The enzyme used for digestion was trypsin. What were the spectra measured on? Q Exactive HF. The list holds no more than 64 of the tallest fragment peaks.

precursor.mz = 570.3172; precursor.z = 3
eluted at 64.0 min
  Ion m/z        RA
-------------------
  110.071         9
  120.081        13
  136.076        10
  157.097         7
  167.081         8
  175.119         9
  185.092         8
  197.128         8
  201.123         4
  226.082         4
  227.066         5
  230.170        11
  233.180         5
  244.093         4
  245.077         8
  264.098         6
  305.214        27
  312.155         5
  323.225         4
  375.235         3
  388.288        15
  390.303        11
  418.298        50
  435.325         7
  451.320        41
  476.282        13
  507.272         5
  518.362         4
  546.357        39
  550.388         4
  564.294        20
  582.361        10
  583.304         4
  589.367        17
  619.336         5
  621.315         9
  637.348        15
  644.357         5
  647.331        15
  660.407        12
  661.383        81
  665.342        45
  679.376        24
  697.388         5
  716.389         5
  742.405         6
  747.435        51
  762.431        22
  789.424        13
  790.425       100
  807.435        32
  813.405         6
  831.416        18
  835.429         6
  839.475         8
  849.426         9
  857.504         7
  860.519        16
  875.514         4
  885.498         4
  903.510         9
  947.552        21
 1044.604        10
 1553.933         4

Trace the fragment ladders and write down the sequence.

A precursor at m/z 570.3172 with charge 3+ means a neutral mass of 1707.930 Da.

y series | from C-terminus | start H2O + H+ (19.018):
y1 175.119: +156.101 = R
y3 375.235: +200.116 = a gap consistent with L/I + S, or T + V
y4 476.282: +101.047 = T
y5 589.367: +113.085 = L/I
y6 660.407: +71.040 = A
y7 747.435: +87.028 = S
y8 860.519: +113.084 = L/I
y9 947.552: +87.033 = S
y10 1044.604: +97.052 = P
Delta mass, final y ion to intact peptide (MH+): 664.33 = an unread stretch

Here is the b series, read from the N-terminus and starting from a proton (1.007):
b2 507.272: +506.265 = a gap consistent with D + S, after taking off the terminal +304.21
b3 564.294: +57.022 = G
b4 665.342: +101.048 = T
b6 849.426: +184.084 = a gap consistent with P + S

Together the steps give [506.265]GTPSLSALT[200.116]R, with each open stretch written as its mass. L is written for L/I.

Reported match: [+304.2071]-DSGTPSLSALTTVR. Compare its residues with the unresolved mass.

[+304.2071]-DS accounts for the 506.265 gap (calc. 506.266).
TV accounts for the 200.116 gap (calc. 200.116).
Whole peptide: calculated 1707.933 Da, measured 1707.930.

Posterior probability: 0.99
Fragment annotation:
y1 175.119
tag ion 305.214
y3 375.235
y4 476.282
b2 507.272
b3 564.294
y5 589.367
a4 637.348
b4-H2O 647.331
y6 660.407
b4 665.342
y7 747.435
b6-H2O 831.416
b6 849.426
y8 860.519
y9 947.552
y10 1044.604